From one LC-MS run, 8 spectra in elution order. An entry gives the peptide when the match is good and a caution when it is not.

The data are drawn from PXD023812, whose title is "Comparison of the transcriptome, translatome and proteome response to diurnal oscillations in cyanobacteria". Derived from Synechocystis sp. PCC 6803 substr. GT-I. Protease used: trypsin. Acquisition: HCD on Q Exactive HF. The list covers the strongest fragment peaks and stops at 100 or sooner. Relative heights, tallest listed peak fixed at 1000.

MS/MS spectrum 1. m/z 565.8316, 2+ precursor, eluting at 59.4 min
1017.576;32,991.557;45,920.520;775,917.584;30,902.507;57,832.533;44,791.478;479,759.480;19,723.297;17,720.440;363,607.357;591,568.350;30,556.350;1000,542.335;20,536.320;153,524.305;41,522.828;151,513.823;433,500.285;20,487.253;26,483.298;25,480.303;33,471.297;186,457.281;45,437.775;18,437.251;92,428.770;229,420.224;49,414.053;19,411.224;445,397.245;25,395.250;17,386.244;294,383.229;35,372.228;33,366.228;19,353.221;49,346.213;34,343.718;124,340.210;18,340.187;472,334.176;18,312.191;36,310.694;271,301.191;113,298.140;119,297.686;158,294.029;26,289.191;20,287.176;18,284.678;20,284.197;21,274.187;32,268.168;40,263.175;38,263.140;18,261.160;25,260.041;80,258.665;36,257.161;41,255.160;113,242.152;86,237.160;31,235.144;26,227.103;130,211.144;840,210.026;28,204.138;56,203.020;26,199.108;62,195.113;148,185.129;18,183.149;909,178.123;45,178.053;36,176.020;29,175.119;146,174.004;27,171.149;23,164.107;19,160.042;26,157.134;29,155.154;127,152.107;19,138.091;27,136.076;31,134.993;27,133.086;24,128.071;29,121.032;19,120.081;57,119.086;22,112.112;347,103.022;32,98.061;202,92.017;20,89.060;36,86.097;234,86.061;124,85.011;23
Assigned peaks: 175.119 = y1 | 274.187 = y2 | 437.251 = y3 | 536.320 = y4 | 607.357 = y5 | 720.440 = y6 | 791.478 = y7 | 920.520 = y8 | 991.557 = y9 | 211.144 = b2 | 340.187 = b3 | 411.224 = b4 | 524.305 = b5 | 257.161 = y2-NH3 | 420.224 = y3-NH3 | 902.507 = y8-H2O | 112.112 = a1 | 183.149 = a2 | 312.191 = a3 | 383.229 = a4 | 157.134 = internal AI-CO | 185.129 = internal AI | 235.144 = internal VY-CO | 263.140 = internal VY | 284.197 = internal IAV | 334.176 = internal AVY | 86.097 = imm. L/I | 136.076 = imm. Y
What it could be: {"[+26.0157]-IAEAIAVYVR": "90%"}
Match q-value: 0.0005

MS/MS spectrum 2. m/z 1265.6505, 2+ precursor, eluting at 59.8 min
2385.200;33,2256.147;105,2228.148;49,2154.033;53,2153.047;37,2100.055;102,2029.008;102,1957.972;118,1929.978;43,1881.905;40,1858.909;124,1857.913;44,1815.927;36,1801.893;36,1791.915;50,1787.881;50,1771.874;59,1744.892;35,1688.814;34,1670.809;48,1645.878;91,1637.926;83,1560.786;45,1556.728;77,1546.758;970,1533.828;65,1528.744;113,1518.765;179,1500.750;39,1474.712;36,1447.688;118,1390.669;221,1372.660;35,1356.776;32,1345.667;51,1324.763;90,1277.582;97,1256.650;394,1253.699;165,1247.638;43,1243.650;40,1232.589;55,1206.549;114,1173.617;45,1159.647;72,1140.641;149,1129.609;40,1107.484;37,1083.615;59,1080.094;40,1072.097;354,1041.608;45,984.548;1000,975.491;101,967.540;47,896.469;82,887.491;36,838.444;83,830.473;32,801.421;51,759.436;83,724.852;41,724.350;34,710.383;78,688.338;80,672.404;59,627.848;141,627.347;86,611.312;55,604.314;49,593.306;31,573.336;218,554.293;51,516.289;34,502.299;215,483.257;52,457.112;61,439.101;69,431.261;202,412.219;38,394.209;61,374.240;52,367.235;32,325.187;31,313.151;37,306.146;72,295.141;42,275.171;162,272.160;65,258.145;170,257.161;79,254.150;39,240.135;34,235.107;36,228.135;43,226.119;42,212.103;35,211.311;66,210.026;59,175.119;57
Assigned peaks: 175.119 = y1 | 975.491 = y9 | 1232.589 = y12 | 1345.667 = y13 | 1474.712 = y14 | 1801.893 = y17 | 710.383 = b8-H2O
What it could be: {"AITNGSALDVIEIDAASNTGVDNIR as its M+1 isotope": "50%"}

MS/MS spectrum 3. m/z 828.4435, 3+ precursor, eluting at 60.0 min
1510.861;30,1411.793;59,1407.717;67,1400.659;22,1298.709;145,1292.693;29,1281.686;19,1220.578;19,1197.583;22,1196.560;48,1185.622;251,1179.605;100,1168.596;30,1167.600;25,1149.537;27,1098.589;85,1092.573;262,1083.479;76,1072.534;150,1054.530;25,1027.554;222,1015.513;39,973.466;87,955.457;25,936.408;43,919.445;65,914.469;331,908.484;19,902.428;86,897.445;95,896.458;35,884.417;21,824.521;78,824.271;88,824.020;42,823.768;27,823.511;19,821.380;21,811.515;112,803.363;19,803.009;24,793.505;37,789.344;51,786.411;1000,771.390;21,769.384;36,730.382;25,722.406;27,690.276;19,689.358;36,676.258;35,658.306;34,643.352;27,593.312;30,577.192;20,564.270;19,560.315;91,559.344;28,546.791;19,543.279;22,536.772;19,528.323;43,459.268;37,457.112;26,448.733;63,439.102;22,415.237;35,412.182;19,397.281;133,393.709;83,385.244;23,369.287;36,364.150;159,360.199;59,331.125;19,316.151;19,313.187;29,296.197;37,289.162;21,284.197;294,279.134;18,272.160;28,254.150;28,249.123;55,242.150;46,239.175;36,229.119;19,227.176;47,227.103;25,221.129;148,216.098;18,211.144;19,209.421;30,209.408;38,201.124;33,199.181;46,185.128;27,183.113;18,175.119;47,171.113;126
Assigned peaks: 175.119 = y1 | 289.162 = y2 | 360.199 = y3 | 459.268 = y4 | 560.315 = y5 | 689.358 = y6 | 786.411 = y7 | 393.709 = y7++ | 914.469 = y8 | 1027.554 = y9 | 1098.589 = y10 | 593.312 = y11++ | 1411.793 = y13 | 1510.861 = y14 | 171.113 = b2 | 284.197 = b3 | 397.281 = b4 | 528.323 = b5 | 643.352 = b6 | 730.382 = b7 | 973.466 = b9 | 1072.534 = b10 | 1185.622 = b11 | 1298.709 = b12 | 769.384 = y7-NH3 | 896.458 = y8-H2O | 897.445 = y8-NH3 | 448.733 = y8-H2O++ | 955.457 = b9-H2O | 1054.530 = b10-H2O | 1167.600 = b11-H2O | 1168.596 = b11-NH3 | 1281.686 = b12-NH3 | 369.287 = a4 | 183.113 = internal LS-H2O | 185.128 = internal AI | 199.181 = internal II-CO | 201.124 = internal LS | 227.103 = internal PE | 227.176 = internal II | 242.150 = internal IQ | 254.150 = internal LSA-H2O | 272.160 = internal LSA | 313.187 = internal AIQ | 331.125 = internal SN[+0.9840]Q | 385.244 = internal ILSA
What it could be: {"AVIIMDSN[+0.9840]QVILSAIQPETVANR": "85%", "AVIIMDSNQ[+0.9840]VILSAIQPETVANR": "15%"}
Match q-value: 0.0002

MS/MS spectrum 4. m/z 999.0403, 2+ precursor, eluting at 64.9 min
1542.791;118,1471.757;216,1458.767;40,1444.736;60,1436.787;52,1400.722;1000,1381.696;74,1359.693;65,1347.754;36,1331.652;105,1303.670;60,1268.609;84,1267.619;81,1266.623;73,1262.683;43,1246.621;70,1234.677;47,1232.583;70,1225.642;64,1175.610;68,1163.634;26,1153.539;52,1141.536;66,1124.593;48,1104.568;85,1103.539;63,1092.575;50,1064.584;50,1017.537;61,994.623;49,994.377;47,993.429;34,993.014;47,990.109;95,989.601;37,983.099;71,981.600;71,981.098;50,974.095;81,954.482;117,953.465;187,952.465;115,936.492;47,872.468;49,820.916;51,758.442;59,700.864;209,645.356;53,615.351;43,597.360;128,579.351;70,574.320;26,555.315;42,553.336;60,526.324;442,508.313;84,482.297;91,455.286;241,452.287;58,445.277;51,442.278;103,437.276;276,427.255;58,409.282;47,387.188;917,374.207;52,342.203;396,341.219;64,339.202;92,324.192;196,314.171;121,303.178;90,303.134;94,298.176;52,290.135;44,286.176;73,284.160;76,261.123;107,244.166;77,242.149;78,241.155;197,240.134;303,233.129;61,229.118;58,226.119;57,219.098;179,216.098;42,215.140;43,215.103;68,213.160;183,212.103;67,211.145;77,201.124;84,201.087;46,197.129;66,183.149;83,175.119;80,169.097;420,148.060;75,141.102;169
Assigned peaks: 445.277 = y4 | 574.320 = y5 | 645.356 = y6 | 758.442 = y7 | 1017.537 = y9 | 1104.568 = y10 | 1175.610 = y11 | 1303.670 = y13 | 1400.722 = y14 | 700.864 = y14++ | 1471.757 = y15 | 1542.791 = y16 | 241.155 = b2 | 342.203 = b3 | 455.286 = b4 | 526.324 = b5 | 597.360 = b6 | 324.192 = b3-H2O | 437.276 = b4-H2O | 508.313 = b5-H2O | 579.351 = b6-H2O | 213.160 = a2 | 226.119 = internal APG | 240.134 = internal AAP | 286.176 = internal TIA | 314.171 = internal LAE
What it could be: {"[+26.0157]-TLTIAAPGAASMQLAENALK": "80%"}

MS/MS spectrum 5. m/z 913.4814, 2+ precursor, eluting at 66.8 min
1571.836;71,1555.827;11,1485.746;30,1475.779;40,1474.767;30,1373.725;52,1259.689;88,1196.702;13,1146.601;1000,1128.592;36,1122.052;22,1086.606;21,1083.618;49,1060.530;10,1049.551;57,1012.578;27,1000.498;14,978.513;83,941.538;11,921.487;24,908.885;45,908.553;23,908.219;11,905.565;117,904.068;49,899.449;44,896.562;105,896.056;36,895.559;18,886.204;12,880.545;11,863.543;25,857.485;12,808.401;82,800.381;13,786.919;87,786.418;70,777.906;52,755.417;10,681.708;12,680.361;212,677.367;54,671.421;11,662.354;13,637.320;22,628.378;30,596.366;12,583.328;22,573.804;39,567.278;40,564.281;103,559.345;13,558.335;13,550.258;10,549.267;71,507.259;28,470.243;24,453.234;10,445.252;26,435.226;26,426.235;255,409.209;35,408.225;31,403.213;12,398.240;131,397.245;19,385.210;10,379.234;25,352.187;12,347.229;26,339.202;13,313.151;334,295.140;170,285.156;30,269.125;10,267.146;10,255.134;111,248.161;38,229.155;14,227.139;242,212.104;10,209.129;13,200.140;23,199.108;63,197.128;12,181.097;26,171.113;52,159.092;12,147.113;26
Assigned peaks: 147.113 = y1 | 248.161 = y2 | 347.229 = y3 | 507.259 = y4 | 564.281 = y5 | 677.367 = y6 | 808.401 = y7 | 921.487 = y8 | 978.513 = y9 | 1049.551 = y10 | 1146.601 = y11 | 573.804 = y11++ | 1259.689 = y12 | 1373.725 = y13 | 1474.767 = y14 | 1571.836 = y15 | 786.418 = y15++ | 255.134 = b2 | 352.187 = b3 | 453.234 = b4 | 567.278 = b5 | 680.361 = b6 | 1128.592 = y11-H2O | 777.906 = y15-NH3++ | 435.226 = b4-H2O | 549.267 = b5-H2O | 662.354 = b6-H2O | 227.139 = a2 | 171.113 = internal GL | 181.097 = internal PT-H2O | 199.108 = internal PT | 295.140 = internal PTN-H2O | 313.151 = internal PTN | 339.202 = internal LPAG | 426.235 = internal LPTN | 470.243 = internal PAGLM | 583.328 = internal PAGLML | 786.919 = y15++ 13C | 1475.779 = y14 13C
What it could be: {"[+26.0157]-DLPTNLPAGLMLGC[+57.0215]VTK": "85%"}
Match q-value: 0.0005

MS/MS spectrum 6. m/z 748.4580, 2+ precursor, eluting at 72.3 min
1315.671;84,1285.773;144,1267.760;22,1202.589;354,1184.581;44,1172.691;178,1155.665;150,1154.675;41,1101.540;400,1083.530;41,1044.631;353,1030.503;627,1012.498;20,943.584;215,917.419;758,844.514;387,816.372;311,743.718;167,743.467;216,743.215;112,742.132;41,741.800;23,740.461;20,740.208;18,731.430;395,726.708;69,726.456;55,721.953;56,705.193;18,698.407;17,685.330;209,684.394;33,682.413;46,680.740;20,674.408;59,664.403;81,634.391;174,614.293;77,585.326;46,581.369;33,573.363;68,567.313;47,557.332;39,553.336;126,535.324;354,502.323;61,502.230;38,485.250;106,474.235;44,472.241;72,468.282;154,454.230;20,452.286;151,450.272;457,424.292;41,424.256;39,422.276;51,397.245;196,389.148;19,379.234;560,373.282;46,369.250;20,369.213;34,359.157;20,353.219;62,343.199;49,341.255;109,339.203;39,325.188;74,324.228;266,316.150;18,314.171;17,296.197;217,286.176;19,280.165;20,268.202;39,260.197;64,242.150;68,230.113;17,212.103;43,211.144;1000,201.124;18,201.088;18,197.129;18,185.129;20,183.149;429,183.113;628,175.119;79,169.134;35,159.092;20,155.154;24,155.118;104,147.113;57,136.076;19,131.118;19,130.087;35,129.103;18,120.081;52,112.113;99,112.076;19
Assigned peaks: 147.113 = y1 | 260.197 = y2 | 373.282 = y3 | 502.323 = y4 | 573.363 = y5 | 674.408 = y6 | 731.430 = y7 | 844.514 = y8 | 943.584 = y9 | 1044.631 = y10 | 1172.691 = y11 | 1285.773 = y12 | 211.144 = b2 | 324.228 = b3 | 452.286 = b4 | 553.336 = b5 | 129.103 = y1-H2O | 130.087 = y1-NH3 | 1154.675 = y11-H2O | 1155.665 = y11-NH3 | 1267.760 = y12-H2O | 535.324 = b5-H2O | 634.391 = b6-H2O | 112.113 = a1 | 183.149 = a2 | 424.292 = a4 | 212.103 = internal GTA-H2O | 230.113 = internal GTA | 314.171 = internal AEL | 325.188 = internal LQT-H2O | 343.199 = internal LQT | 359.157 = internal GTAE
What it could be: {"[+26.0157]-LALQTVLGTAELIK": "85%"}
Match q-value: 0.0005

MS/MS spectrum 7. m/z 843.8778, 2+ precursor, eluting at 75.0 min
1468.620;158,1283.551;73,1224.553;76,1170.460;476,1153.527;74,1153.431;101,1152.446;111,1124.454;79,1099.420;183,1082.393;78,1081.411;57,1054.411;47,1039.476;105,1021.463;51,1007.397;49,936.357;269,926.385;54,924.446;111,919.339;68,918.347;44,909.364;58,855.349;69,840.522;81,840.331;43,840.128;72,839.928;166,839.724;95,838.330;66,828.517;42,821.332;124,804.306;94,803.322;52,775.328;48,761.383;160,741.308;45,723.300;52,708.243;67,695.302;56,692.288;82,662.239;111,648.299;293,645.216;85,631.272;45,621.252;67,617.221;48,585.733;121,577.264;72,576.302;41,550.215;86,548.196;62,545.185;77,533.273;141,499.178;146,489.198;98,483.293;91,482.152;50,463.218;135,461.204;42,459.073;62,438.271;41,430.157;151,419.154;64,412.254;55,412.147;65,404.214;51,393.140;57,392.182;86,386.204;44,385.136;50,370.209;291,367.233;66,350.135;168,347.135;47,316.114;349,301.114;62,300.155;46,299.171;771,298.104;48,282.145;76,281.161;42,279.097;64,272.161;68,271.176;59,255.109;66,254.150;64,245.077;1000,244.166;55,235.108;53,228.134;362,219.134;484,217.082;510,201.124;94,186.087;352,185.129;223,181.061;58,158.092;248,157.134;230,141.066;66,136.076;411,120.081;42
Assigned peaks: 219.134 = y2 | 404.214 = y4 | 245.077 = b2 | 316.114 = b3 | 430.157 = b4 | 545.185 = b5 | 708.243 = b6 | 821.332 = b7 | 936.357 = b8 | 1099.420 = b9 | 1170.460 = b10 | 1283.551 = b11 | 1468.620 = b13 | 201.124 = y2-H2O | 272.161 = y3-H2O | 386.204 = y4-H2O | 298.104 = b3-H2O | 412.147 = b4-H2O | 803.322 = b7-H2O | 804.306 = b7-NH3 | 918.347 = b8-H2O | 919.339 = b8-NH3 | 1081.411 = b9-H2O | 1082.393 = b9-NH3 | 1152.446 = b10-H2O | 1153.431 = b10-NH3 | 217.082 = a2 | 157.134 = internal AI-CO | 158.092 = internal AN-CO | 185.129 = internal AI | 186.087 = internal AN | 228.134 = internal IN | 235.108 = internal YA | 279.097 = internal S[+27.9949]Y | 299.171 = internal AIN | 301.114 = internal ANS[+27.9949] | 350.135 = internal DYA | 370.209 = internal AINA | 392.182 = internal S[+27.9949]YL | 393.140 = internal NS[+27.9949]Y | 412.254 = internal INAL | 463.218 = internal LDYA | 136.076 = imm. Y
What it could be: {"DEANS[+27.9949]YLDYAINALS": "80%"}

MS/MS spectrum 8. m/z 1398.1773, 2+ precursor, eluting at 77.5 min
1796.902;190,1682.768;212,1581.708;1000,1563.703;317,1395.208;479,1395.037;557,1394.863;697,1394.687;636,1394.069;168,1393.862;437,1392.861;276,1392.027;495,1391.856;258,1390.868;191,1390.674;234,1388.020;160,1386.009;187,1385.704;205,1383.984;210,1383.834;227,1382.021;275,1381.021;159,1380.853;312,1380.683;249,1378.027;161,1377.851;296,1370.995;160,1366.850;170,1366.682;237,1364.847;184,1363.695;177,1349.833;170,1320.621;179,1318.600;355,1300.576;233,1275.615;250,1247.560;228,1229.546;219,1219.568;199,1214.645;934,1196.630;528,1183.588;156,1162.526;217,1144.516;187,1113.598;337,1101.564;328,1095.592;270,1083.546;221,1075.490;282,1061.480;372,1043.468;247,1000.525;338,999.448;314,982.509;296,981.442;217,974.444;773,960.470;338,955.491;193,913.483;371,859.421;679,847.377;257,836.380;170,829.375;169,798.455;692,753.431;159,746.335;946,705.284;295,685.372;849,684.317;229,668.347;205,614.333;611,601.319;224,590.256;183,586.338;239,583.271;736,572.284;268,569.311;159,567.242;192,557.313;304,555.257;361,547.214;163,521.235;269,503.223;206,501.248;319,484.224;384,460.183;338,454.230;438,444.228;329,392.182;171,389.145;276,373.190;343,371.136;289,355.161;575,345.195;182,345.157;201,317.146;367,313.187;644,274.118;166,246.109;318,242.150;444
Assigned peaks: 521.235 = y5 | 836.380 = y8 | 999.448 = y9 | 1581.708 = y14 | 1682.768 = y15 | 242.150 = b2 | 313.187 = b3 | 444.228 = b4 | 501.248 = b5 | 614.333 = b6 | 685.372 = b7 | 798.455 = b8 | 913.483 = b9 | 1113.598 = b11 | 1214.645 = b12 | 1796.902 = b17 | 246.109 = y3-H2O | 317.146 = y4-H2O | 503.223 = y5-H2O | 590.256 = y6-H2O | 705.284 = y7-H2O | 1563.703 = y14-H2O | 484.224 = b5-NH3 | 668.347 = b7-NH3 | 982.509 = b10-H2O | 1095.592 = b11-H2O | 1196.630 = b12-H2O | 586.338 = a6 | 345.157 = internal SWA | 355.161 = internal PEQ | 371.136 = internal N[+0.9840]SW-H2O | 373.190 = internal AMGI | 389.145 = internal N[+0.9840]SW | 392.182 = internal VEY | 454.230 = internal PEQV | 460.183 = internal N[+0.9840]SWA | 583.271 = internal PEQVE | 746.335 = internal PEQVEY
What it could be: {"LQAMGIAIDSLTPEQVEYIN[+0.9840]SWASGT": "95%"}
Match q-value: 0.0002